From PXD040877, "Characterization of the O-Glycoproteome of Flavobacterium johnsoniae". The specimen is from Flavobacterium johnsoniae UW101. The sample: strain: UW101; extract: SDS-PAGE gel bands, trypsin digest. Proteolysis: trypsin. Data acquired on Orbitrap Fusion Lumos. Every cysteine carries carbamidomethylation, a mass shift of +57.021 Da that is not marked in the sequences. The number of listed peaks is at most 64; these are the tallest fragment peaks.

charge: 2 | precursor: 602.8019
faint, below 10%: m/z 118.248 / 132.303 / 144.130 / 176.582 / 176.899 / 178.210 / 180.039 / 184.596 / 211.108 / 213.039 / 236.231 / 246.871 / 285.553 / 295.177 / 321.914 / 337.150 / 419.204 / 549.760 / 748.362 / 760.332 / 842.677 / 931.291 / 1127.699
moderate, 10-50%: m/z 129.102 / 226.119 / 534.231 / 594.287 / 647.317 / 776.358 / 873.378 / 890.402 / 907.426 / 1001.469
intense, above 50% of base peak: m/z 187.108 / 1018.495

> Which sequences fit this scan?
  RFDDIENKPA - very strong

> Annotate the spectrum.
187.108 y2 | 419.204 b3 | 534.231 b4 | 647.317 b5 | 776.358 b6 | 890.402 b7 | 1018.495 b8 | 873.378 b7-NH3 | 1001.469 b8-NH3 | 549.760 b9-NH3++ | 748.362 a6 | 594.287 parent-NH3++

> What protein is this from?
Inorganic pyrophosphatase (ppa, A5FJW5), residues 161 to 170.